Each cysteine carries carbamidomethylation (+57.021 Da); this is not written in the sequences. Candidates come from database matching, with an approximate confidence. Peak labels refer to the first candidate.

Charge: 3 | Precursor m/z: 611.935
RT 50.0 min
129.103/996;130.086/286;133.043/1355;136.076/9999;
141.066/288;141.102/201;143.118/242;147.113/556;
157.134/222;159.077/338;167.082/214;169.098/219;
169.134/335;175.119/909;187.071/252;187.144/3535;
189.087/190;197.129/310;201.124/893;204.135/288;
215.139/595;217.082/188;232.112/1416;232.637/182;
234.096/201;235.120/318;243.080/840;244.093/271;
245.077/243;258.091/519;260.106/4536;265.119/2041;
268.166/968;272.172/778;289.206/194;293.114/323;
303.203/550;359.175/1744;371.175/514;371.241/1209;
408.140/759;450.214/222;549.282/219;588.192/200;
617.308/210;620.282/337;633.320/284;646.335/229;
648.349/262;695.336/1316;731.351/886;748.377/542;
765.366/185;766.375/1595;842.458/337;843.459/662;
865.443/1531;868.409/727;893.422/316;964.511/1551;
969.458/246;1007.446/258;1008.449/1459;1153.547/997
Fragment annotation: C(cam) immonium = 133.043 | Y immonium = 136.076 | y1 = 175.119 | a2 = 265.119 | y2 = 272.172 | b2 = 293.114 | ICP internal = 371.175 | y3 = 371.241 | b3 = 408.140 | y5 = 617.308 | y6 = 731.351 | y7 = 868.409 | y8 = 969.458 | y10 = 1153.547
Top candidate: YEDICPSTHNMDVPR
Match confidence: 0.99
Chemical formula: C76H116N22O27S2
Calculated monoisotopic mass: 1832.7822 Da
Bonds covered: 10 of 14
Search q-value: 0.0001
Precursor neutral mass: 1832.783 Da
Residues whose order the peaks leave open: Y1-E2, I4-C5, P6-S7, M11-D12

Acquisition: The proteins were cleaved with trypsin. What were the spectra measured on? Q Exactive.